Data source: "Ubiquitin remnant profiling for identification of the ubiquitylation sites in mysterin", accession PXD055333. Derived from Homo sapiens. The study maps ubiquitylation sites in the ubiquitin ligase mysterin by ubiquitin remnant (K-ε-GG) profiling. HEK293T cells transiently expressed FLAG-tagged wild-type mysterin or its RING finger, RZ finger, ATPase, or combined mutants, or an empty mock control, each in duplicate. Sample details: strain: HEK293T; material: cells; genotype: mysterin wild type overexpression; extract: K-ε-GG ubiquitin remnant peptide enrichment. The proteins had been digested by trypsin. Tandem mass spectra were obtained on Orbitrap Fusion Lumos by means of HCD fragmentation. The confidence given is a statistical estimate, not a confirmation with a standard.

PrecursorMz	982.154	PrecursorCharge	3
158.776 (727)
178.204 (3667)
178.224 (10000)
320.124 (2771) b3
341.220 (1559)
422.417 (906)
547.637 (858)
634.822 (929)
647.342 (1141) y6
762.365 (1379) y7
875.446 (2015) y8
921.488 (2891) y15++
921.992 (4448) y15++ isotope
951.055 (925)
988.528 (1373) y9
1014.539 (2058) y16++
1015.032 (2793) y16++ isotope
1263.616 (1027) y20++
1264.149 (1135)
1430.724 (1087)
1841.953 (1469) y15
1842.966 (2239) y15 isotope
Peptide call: GDFVTSFYWPWQTK[+114.0429]VILDGNSLEK
Certainty: high, 90%
Other possibilities: nothing close
Theoretical neutral mass: 2943.4443 Da | Explained intensity: 54% | Bond coverage: 8 of 23 | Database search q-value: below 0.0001 | Protein match: Prostaglandin reductase 2 (PTGR2, Q8N8N7) | Position in protein: 93-116 | Observed mass: 2943.440 Da